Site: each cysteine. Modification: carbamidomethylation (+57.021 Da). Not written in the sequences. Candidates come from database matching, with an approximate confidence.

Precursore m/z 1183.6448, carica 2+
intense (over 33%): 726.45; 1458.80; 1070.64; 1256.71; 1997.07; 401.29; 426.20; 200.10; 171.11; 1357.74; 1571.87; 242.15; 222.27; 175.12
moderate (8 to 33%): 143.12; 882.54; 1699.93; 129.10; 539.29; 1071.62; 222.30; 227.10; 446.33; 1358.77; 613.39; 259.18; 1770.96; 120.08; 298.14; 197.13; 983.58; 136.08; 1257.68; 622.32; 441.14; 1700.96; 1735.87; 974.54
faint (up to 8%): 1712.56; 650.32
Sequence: GLAQPEAQITTWSTGVPLDLLR
Reliability: secure
Not ruled out: none found
Modifications: none
Formula: C106H172N28O33
Calculated mass: 2365.2642 Da
Mass error: +4.6 ppm
Protein: 2-oxoadipate dehydrogenase complex component E1 (DHTKD1, Q96HY7)
Protein positions: 511-532
Species: Homo sapiens
Fragment assignments: a2 = 143.12; b2 = 171.11; y1 = 175.12; int VP = 197.13; int AQ = 200.10; int PE = 227.10; b3 = 242.15; int PEA = 298.14; y3 = 401.29; int AQPE = 426.20; b7-NH3 = 650.32; y6 = 726.45; y8 = 882.54; y9 = 983.58; y10 = 1070.64; y11 = 1256.71; y12 = 1357.74; y13 = 1458.80; y14 = 1571.87; y15 = 1699.93; y16 = 1770.96; y18 = 1997.07

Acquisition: organism=Homo sapiens. Experimental condition: material: liver tissue; method: LC-MS/MS, Q Exactive HF. Fragmented by HCD.